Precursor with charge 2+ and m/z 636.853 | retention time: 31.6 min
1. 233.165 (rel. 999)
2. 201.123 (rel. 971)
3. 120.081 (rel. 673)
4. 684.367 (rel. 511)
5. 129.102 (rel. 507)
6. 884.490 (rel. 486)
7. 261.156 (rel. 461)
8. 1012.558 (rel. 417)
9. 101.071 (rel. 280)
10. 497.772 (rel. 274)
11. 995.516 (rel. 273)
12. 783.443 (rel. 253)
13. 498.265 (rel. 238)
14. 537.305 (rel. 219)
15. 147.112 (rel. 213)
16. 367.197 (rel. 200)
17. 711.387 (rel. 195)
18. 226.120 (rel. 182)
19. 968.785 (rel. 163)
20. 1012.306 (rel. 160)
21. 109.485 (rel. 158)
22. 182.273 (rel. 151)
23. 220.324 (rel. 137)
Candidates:
1. FIQTVFGIGYK [99%]
Elemental formula: C63H93N13O15; Calculated mass: 1271.6914 Da; Explained intensity: 86%; Backbone bonds with an ion: 7 of 10; Protein: Stage 0 sporulation protein A homolog (CPZ25_007760, A0A4V1GLW7); Taxon: Eubacterium maltosivorans; Order not shown by the fragments: F1-I2, G7-I8, G9-Y10
Assignments: 147.112 (y1), 367.197 (y3), 537.305 (y5), 684.367 (y6), 783.443 (y7), 884.490 (y8), 1012.558 (y9), 261.156 (b2), 129.102 (y1-18), 995.516 (y9-17), 497.772 (y9-18(2+)), 498.265 (y9-17(2+)), 233.165 (a2), 201.123 (int(TV)), 101.071 (immonium Q), 120.081 (immonium F)

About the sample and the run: The specimen is from Eubacterium maltosivorans. Recorded for this sample: material: cells; medium: basal medium with 2.5 g/L peptone and 2.5 g/L yeast extract; time: late exponential phase. Digestion protease: trypsin. Acquisition details: instrument Orbitrap Exploris 480, fragmentation HCD.